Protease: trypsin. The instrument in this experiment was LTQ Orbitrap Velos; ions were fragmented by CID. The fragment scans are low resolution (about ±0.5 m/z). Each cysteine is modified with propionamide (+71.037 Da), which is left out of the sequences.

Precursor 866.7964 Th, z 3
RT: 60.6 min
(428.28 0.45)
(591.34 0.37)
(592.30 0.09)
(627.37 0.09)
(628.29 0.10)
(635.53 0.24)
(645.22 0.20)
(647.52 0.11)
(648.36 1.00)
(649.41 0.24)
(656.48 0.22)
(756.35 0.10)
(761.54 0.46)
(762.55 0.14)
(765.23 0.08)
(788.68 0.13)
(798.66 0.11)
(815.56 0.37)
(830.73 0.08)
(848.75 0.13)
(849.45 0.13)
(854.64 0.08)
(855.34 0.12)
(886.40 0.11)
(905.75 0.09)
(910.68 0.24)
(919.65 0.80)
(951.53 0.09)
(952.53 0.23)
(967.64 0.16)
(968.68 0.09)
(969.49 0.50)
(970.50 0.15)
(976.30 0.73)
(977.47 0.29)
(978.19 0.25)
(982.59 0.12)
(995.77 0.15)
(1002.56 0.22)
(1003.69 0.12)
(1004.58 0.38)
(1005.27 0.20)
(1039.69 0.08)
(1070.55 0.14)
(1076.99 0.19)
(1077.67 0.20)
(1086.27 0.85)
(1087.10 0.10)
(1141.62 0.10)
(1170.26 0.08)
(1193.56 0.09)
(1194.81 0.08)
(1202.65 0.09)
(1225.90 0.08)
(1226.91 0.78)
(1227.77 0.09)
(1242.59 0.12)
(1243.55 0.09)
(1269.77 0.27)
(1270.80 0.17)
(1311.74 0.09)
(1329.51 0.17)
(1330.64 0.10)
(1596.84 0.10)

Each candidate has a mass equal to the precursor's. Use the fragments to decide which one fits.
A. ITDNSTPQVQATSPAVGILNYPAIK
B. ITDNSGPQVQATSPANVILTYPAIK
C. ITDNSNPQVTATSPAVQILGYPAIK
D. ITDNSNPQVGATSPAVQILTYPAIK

C
Matched b and y ions per candidate: 5 for A, 5 for B, 18 for C and 8 for D.

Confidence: 99%
Assignments: y6 (648.36), b21 2+ (1086.27), b18 2+ (919.65), b24 2+ (1226.91), b19 2+ (976.30), b9 (969.49), y7 (761.54), y4 (428.28), b20 2+ (1004.58), y5 (591.34), y16 2+ (815.56), y12 (1269.77), y6 isotope (649.41), y12 2+ (635.53), b18-H2O 2+ (910.68), y9 (1002.56), b13-H2O 2+ (656.48), b6 (645.22), b21-H2O 2+ (1076.99), b13 (1329.51), y12 isotope (1270.80), b9 isotope (970.50), y7 isotope (762.55), b10 (1070.55), b12 (1242.59), y9 isotope (1003.69), b6-NH3 (628.29), b13 isotope (1330.64), b16 (1596.84), b11 (1141.62), b9-H2O (951.53), y5 isotope (592.30), b12 isotope (1243.55), y15 2+ (765.23), b23 2+ (1170.26)